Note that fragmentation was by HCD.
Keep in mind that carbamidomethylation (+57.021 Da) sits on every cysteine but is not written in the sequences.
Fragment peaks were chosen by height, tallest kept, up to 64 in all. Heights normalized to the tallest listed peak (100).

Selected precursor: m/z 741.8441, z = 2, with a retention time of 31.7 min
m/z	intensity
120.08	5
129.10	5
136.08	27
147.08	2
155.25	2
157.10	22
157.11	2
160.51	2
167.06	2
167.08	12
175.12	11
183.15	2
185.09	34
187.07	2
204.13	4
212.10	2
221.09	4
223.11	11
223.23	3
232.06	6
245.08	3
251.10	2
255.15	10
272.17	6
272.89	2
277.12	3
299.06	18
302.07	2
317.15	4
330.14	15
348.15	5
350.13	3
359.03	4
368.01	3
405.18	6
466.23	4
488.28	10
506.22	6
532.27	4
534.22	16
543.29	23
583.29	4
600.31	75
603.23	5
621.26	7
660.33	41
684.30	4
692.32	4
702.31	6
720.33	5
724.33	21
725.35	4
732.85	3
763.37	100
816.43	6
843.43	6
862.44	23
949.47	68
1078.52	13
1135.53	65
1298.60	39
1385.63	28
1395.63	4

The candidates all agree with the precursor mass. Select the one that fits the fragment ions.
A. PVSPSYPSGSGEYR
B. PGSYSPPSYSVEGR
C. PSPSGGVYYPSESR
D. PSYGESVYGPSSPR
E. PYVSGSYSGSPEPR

D, which is PSYGESVYGPSSPR. The b and y ion matches total 2 for A, 4 for B, 4 for C, 17 for D and 3 for E.

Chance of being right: 99%
Matched peaks: [(136.08, "immonium Y"), (157.10, "a2"), (167.08, "b2-H2O"), (175.12, "y1"), (185.09, "b2"), (187.07, "internal GE"), (221.09, "internal YG"), (223.11, "internal SY-CO"), (251.10, "internal SY"), (255.15, "y2-NH3"), (272.17, "y2"), (330.14, "b3-H2O"), (348.15, "b3"), (350.13, "internal YGE"), (405.18, "b4"), (466.23, "y9-H2O²⁺"), (506.22, "a5"), (534.22, "b5"), (543.29, "y5"), (600.31, "y6"), (621.26, "b6"), (702.31, "b7-H2O"), (720.33, "b7"), (732.85, "parent-H2O²⁺"), (763.37, "y7"), (862.44, "y8"), (949.47, "y9"), (1078.52, "y10"), (1135.53, "y11"), (1298.60, "y12"), (1385.63, "y13")]